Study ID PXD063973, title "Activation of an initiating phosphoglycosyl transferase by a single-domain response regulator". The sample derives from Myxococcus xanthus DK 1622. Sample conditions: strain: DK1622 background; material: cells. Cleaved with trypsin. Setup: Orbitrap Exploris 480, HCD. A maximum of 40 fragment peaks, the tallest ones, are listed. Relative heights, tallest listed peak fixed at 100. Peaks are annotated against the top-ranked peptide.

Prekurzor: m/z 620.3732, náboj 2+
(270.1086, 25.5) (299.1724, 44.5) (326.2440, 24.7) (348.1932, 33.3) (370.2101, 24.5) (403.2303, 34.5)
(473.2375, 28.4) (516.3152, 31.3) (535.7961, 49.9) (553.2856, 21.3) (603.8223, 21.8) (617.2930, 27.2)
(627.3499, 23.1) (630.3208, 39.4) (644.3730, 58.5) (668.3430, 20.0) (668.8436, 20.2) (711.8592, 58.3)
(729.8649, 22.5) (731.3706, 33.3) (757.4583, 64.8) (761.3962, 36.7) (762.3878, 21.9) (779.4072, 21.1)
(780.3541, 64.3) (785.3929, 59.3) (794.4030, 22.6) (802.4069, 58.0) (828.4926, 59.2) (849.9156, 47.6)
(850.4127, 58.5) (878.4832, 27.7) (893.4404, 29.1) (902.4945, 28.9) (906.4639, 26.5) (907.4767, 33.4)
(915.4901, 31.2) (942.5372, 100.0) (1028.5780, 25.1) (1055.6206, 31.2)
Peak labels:
  403.2303 y(4)
  516.3152 y(5)
  644.3730 y(6)
  757.4583 y(7)
  828.4926 y(8)
  942.5372 y(9)
  1055.6206 y(10)
  627.3499 y(6)-NH3
  299.1724 internal AIN
  370.2101 internal AINA
Likeliest peptide: LAINAIQLGQAK
How sure: 99%
Other possibilities: none
Mods: none | Molecular formula: C55H98N16O16 | Calculated monoisotopic mass: 1238.7347 Da | Precursor error: -2.3 ppm | Share of listed intensity explained: 32% | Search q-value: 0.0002 | Protein: Beta-ketoacyl synthase family protein (MXAN_5868, Q1D018) | Residues: 287-298 | Taxon: Myxococcus xanthus | Neutral mass: 1238.732 Da
Probably mixed in: LVLLATPAEASR, 2+, precursor 620.87. Ions: b(3) 326.2440, y(6) 630.3208, y(7) 731.3706, y(8) 802.4069, y(9) 915.4901, y(10) 1028.5780